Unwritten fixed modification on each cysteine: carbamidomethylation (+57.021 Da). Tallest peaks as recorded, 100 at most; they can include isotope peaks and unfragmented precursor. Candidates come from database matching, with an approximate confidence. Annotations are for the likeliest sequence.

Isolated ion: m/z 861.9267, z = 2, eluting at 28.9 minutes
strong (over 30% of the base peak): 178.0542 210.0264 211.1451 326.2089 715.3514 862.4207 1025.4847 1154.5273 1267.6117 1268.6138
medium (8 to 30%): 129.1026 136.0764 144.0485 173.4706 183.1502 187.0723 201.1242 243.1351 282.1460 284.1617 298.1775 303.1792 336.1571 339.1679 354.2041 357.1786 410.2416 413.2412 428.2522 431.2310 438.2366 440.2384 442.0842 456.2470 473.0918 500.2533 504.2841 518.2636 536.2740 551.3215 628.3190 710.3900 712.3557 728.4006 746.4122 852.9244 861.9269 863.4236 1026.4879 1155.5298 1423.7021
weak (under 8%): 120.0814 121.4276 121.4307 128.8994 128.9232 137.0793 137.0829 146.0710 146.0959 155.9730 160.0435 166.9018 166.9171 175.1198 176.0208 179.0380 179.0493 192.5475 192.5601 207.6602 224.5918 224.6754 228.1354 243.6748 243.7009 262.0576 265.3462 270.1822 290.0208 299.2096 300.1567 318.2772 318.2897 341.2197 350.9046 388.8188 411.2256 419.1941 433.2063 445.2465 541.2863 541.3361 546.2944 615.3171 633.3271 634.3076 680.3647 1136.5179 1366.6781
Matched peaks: y1+ (175.1198) | y3+ (303.1792) | y4+ (440.2384) | y5+ (541.2863) | y6+ (628.3190) | y7+ (715.3514) | y9+ (1025.4847) | y10+ (1154.5273) | y11+ (1267.6117) | y11++ (634.3076) | y12+ (1366.6781) | y13+ (1423.7021) | y13++ (712.3557) | b2+ (187.0723) | b3+ (300.1567) | b4+ (357.1786) | b5+ (456.2470) | y10-H2O+ (1136.5179) | b3-H2O+ (282.1460) | b4-H2O+ (339.1679) | b5-H2O+ (438.2366) | b6-H2O+ (551.3215) | b7-H2O+ (680.3647) | a5+ (428.2522) | prec-H2O++ (852.9244) | prec++ (861.9269) | GLG internal (228.1354) | LGV internal (270.1822) | imm(F) (120.0814) | imm(Y) (136.0764) | y9+ isotope (1026.4879) | y10+ isotope (1155.5298) | y11+ isotope (1268.6138)
Peptide: EGLGVLEYFSSTHGAR (99%)
Formula: C76H115N21O25; Mass error: +0.9 ppm; Protein: DNA-directed RNA polymerase subunit beta' (rpoC, Q1Q127)

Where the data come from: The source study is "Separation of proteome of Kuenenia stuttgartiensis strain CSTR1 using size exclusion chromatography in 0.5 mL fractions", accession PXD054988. The analysed material came from Candidatus Kuenenia stuttgartensis. Recorded for this sample: run type: fraction series; strain: CSTR1; material: cell extract; extract: size exclusion fraction F3 (0.5 mL); fraction: F3. For digestion, trypsin was used. Spectra from Orbitrap Fusion, fragmentation method HCD.